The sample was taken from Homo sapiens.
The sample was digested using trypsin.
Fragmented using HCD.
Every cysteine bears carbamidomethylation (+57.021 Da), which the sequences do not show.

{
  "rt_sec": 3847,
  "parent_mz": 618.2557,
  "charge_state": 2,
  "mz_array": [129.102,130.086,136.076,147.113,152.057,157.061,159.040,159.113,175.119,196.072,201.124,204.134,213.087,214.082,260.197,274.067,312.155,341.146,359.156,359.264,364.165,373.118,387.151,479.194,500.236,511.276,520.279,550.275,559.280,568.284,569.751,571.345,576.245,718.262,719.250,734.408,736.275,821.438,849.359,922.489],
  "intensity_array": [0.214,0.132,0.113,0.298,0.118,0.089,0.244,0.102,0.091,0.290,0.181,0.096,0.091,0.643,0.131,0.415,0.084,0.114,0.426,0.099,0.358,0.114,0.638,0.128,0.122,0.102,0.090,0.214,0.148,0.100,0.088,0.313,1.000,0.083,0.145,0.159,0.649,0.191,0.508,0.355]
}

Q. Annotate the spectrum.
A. [(576.245, "y5"), (736.275, "y6"), (387.151, "b3"), (849.359, "y7"), (359.156, "a3"), (274.067, "b2"), (364.165, "y3"), (147.113, "y1"), (159.040, "b1"), (129.102, "y1-H2O"), (719.250, "y6-NH3"), (130.086, "y1-NH3"), (479.194, "y4"), (500.236, "b4"), (373.118, "int CPD"), (204.134, "y2"), (213.087, "int PD"), (718.262, "y6-H2O")]

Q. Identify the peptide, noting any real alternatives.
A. [Carbamyl]-DDILCPDCGK
Probability correct: 99%

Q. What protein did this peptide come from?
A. Four and a half LIM domains protein 2 (FHL2, Q14192), residues 268 to 277.

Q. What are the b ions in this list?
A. b1, b2, b3 and b4.